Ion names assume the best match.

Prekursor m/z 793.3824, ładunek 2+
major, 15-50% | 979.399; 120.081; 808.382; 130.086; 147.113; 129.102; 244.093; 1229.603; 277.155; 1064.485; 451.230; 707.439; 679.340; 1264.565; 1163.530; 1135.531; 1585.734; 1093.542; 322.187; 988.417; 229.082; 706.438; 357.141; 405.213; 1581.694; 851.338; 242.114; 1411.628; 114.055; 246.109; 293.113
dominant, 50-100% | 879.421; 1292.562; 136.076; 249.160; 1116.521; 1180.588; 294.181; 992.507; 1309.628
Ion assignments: 322.19: y2 +FR | 451.23: y3 +E | 679.34: y5 +LD | 808.38: y6 +E | 879.42: y7 +A | 992.51: y8 +L | 1093.54: y9 +T | 1180.59: y10 +S | 1309.63: y11 +E | 277.16: b2 +LY | 249.16: a2 | 293.11: internal YE | 120.08: imm(F) | 136.08: imm(Y)
Putative IDs:
1. LYESTLAELDEFR [probable]
Elemental formula: C71H108N16O25 | Cleavages seen: 9 of 12 | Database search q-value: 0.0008 | Protein match: NADH dehydrogenase [ubiquinone] 1 beta subcomplex subunit 5, mitochondrial (G4LYK7) | Residues: 139-151 | Observed mass: 1584.750 Da | Order not fixed by the main ion series: L1-Y2, L9-D10, F12-R13

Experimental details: Sampled organism(s): Schistosoma mansoni. The sample: material: esophageal fragment; time: adult, 45 days after mouse infection. Protein cleavage by trypsin.